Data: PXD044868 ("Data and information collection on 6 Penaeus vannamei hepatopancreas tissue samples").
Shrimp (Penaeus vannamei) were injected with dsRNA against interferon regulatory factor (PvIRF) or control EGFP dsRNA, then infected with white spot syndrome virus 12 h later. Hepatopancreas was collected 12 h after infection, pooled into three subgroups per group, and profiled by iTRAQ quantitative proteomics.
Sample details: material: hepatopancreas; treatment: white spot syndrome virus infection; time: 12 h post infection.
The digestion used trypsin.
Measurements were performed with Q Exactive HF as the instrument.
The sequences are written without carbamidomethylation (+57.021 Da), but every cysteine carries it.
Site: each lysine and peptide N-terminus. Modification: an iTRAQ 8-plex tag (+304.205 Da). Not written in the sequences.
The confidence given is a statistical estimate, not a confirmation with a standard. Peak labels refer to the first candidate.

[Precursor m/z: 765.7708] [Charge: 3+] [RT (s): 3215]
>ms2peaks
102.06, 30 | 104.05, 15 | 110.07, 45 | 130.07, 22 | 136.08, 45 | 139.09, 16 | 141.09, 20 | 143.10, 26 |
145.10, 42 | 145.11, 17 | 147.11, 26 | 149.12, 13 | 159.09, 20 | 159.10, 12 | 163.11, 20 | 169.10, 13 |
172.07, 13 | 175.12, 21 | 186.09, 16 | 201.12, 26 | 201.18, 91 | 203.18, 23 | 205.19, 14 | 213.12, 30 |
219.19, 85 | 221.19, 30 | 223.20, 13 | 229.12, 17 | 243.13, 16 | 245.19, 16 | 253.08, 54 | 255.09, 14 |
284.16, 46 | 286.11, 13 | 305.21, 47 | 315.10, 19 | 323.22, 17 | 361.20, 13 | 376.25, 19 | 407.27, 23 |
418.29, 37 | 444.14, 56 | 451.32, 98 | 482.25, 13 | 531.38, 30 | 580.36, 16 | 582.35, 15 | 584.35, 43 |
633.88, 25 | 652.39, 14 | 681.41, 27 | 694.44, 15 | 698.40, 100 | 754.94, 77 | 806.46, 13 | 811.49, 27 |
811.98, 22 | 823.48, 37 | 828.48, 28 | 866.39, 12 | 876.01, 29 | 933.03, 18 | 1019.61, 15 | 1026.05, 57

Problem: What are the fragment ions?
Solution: 245.19 y2 +IL, 376.25 b1 +A, 584.35 b5²⁺, 633.88 b6²⁺ +V, 698.40 b7²⁺ +E, 754.94 b8²⁺ +I, 811.49 b9²⁺ +L, 876.01 b10²⁺ +E, 933.03 b11²⁺ +N, 1026.05 b13²⁺ +AD, 102.06 imm(E)

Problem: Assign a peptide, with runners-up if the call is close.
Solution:
  AEETKVEILENADIL [0.99]

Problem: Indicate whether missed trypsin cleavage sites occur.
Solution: No cut occurred after K5, so the count is 1.

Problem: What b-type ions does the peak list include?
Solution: b1, b5, b6, b7, b8, b9, b10, b11 and b13.